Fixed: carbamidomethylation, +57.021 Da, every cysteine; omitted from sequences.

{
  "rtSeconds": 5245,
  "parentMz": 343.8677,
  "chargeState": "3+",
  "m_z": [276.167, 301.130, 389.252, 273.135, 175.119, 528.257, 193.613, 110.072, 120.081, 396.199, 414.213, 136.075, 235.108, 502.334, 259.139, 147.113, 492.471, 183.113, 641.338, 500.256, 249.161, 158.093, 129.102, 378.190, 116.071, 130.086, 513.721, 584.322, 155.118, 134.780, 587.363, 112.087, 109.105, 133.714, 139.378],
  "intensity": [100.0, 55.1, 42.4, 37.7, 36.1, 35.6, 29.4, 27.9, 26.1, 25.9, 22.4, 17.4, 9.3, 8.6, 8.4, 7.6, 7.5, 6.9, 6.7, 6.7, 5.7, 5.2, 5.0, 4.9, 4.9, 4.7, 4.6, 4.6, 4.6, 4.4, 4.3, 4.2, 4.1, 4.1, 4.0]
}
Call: HYINLITR, 99%
Modifications: none | Monoisotopic mass: 1028.5767 Da | Mass error: +4.4 ppm | Cleavages seen: 6 of 7 | Residues the ladder does not order: H1-Y2
Ions assigned: 110.07 immonium H; 112.09 immonium R-17; 136.08 immonium Y; 158.09 y1-17; 175.12 y1; 259.14 y2-17; 273.14 a2; 276.17 y2; 301.13 b2; 389.25 y3; 396.20 b3-18; 414.21 b3; 502.33 y4; 528.26 b4; 641.34 b5

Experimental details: The biological material was derived from Homo sapiens. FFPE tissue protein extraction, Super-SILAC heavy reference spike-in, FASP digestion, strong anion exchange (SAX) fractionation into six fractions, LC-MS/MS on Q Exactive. Conditions of this sample: material: prostate tissue (FFPE radical prostatectomy); extract: whole cell protein extract, SAX fractionated; method: Super-SILAC spike-in reference, Q Exactive. Proteolysis was carried out with trypsin. The spectra were recorded with HCD fragmentation.